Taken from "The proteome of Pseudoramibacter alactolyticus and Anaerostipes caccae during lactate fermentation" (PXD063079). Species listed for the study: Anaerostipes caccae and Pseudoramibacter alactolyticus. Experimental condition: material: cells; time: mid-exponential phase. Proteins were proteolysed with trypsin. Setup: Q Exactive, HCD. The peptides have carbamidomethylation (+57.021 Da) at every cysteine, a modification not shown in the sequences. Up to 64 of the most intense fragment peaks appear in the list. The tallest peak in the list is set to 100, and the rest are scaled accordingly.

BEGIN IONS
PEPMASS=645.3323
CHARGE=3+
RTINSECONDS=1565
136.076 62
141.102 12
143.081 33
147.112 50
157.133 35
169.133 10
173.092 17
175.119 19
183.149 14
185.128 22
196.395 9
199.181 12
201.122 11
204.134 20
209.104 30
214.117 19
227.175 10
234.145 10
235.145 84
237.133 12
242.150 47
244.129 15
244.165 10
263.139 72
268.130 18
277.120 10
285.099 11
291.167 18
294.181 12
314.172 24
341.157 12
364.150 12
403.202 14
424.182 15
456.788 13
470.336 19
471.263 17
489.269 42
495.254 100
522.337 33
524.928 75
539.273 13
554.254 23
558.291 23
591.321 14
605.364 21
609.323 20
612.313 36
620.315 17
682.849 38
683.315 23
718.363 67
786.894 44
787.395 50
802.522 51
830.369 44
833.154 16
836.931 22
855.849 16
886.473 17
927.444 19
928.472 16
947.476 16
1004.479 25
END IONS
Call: VYVHAFLDGRDTAPTSGK (firm, 99%)
Modifications: none; Matched intensity: 43%; Cleavages seen: 9 of 17; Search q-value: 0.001; From protein: 2,3-bisphosphoglycerate-independent phosphoglycerate mutase (gpmI, B0MGC9); Protein's organism: Anaerostipes caccae; Observed mass: 1932.975 Da
What each peak is: 136.08 = immonium Y, 147.11 = y1, 204.13 = y2, 235.15 = a2, 263.14 = b2, 291.17 = y3, 471.26 = y5-H2O, 489.27 = y5, 495.25 = y10++, 524.93 = y15+++, 682.85 = y13++, 718.36 = y14++, 786.89 = y15++, 787.40 = y15++ isotope